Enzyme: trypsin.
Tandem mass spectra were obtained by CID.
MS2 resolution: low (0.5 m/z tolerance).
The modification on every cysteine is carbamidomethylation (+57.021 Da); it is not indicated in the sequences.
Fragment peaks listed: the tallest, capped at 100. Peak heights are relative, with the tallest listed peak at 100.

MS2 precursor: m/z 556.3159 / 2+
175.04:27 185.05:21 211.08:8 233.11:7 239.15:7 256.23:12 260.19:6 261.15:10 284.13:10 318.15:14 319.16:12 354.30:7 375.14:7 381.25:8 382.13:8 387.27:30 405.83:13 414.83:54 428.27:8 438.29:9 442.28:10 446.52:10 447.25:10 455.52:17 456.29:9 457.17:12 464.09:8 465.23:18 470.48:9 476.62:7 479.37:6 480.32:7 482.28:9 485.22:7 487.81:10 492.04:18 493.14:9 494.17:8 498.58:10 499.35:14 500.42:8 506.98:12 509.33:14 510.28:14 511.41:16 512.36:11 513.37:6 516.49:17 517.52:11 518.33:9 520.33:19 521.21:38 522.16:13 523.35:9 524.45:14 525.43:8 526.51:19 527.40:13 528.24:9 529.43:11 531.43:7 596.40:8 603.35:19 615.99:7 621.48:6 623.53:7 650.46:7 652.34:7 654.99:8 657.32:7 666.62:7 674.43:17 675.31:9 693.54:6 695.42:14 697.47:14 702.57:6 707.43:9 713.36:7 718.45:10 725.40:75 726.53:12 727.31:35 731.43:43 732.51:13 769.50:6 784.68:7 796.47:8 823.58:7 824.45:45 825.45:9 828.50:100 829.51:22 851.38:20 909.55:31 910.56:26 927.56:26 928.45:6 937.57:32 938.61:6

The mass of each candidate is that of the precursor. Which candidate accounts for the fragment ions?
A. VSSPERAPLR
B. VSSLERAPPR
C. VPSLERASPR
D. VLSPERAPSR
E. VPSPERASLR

E, peptide VPSPERASLR. Matches among the b and y ions: 7 for A, 7 for B, 7 for C, 4 for D and 13 for E.

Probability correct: 99%
Fragment ions: 175.04 is y1 | 256.23 is a3 | 284.13 is b3 | 375.14 is y3 | 381.25 is b4 | 414.83 is y7++ | 428.27 is y4-H2O | 506.98 is y9++ | 510.28 is b5 | 713.36 is y6-H2O | 731.43 is y6 | 732.51 is y6 M+1 | 824.45 is b8 | 825.45 is b8 M+1 | 828.50 is y7 | 829.51 is y7 M+1 | 937.57 is b9 | 938.61 is b9 M+1